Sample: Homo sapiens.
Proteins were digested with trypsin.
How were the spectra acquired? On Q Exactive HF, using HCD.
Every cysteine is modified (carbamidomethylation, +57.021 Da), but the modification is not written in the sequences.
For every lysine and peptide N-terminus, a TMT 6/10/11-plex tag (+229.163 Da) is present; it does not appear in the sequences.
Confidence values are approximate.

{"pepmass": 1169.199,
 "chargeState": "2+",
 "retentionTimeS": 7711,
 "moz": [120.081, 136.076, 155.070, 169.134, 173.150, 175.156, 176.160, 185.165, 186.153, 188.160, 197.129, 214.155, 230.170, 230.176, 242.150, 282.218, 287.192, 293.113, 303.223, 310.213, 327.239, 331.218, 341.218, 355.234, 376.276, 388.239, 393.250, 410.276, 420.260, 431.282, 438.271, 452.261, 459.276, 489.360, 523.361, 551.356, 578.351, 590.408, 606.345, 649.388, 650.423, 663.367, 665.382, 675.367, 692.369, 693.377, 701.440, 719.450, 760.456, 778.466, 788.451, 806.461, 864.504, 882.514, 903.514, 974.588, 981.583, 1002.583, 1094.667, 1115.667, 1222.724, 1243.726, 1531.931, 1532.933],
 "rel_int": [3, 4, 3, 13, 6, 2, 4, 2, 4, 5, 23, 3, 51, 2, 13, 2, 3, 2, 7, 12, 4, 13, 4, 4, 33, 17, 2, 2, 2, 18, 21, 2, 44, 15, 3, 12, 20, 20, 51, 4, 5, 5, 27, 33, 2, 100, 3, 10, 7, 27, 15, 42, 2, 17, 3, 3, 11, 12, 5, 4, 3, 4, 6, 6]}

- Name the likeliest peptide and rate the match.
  {"TGAFSIPVIQIVYETLK": "99%"}

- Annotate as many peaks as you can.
  immonium F: 120.081
immonium Y: 136.076
int. PV-28: 169.134
int. PV: 197.129
int. IQ-28: 214.155
cleaved tag: 230.170
int. IQ: 242.150
int. YE: 293.113
a1: 303.223
int. IPV: 310.213
b1: 331.218
int. VIQ: 341.218
int. IQI: 355.234
y1: 376.276
b2: 388.239
a3: 431.282
int. PVIQ: 438.271
b3: 459.276
y2: 489.360
int. PVIQI: 551.356
a4: 578.351
y3: 590.408
b4: 606.345
int. PVIQIV: 650.423
a5: 665.382
b5-18: 675.367
b5: 693.377
y4-18: 701.440
y4: 719.450
a6: 778.466
b6-18: 788.451
b6: 806.461
y5-18: 864.504
y5: 882.514
b7: 903.514
a8: 974.588
y6: 981.583
b8: 1002.583
y7: 1094.667
b9: 1115.667
y8: 1222.724
b10: 1243.726
y11: 1531.931
y11 isotope: 1532.933

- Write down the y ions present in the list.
  y1, y2, y3, y4, y5, y6, y7, y8 and y11.

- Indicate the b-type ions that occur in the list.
  b1, b2, b3, b4, b5, b6, b7, b8, b9 and b10.